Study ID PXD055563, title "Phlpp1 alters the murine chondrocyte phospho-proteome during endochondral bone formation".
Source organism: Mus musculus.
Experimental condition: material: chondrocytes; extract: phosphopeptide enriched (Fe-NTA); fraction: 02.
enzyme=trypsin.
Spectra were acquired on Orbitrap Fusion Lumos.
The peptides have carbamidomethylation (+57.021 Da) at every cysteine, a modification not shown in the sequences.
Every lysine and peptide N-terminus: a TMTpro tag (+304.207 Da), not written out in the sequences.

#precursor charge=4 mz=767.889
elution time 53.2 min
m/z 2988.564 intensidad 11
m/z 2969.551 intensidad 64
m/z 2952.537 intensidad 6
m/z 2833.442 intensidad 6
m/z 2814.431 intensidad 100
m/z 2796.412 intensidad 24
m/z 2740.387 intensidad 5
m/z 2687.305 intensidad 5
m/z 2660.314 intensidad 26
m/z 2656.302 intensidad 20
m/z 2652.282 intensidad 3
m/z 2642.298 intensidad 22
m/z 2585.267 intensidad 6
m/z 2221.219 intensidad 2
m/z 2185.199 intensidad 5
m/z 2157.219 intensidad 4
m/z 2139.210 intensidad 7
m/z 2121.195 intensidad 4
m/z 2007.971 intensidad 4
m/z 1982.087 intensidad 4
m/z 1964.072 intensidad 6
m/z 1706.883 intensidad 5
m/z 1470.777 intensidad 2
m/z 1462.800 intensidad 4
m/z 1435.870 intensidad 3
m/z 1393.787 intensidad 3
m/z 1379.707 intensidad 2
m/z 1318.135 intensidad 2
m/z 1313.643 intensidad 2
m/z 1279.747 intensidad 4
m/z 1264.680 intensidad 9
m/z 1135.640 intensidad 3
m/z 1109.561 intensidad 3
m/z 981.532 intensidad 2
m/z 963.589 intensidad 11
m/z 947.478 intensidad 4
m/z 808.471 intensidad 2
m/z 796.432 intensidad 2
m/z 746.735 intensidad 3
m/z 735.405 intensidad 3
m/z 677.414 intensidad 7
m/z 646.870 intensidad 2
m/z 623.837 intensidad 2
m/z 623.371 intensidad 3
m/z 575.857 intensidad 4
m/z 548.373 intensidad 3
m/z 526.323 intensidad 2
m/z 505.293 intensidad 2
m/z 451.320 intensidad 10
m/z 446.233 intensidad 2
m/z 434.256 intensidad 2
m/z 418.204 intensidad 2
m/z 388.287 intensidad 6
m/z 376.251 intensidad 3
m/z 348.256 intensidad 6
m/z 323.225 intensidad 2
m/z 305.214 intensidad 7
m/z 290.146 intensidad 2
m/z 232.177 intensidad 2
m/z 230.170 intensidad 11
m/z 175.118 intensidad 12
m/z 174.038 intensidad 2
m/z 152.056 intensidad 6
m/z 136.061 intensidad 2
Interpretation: AENKVENES[Phospho]DEGDKIQDR - 0.99
Modifications: phosphorylation on S9
Matched intensity: 17%
Backbone bonds with an ion: 13 of 17
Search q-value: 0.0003
Observed mass: 3067.527 Da
Order taken from the database: N3-K4, E8-S9, G12-D13, K14-I15
Fragment annotation: y1 175.118, y2 290.146, tag ion 305.214, a1 348.256, b1 376.251, y3 418.204, b2 505.293, b4^2 526.323, b5^2 575.857, y8-18^2 623.837, b9-98^2 796.432, y5 963.589, y7 1135.640, y8 1264.680, b6 1279.747, y9 1379.707, b7 1393.787, b10-98 1706.883, b13-98 2007.971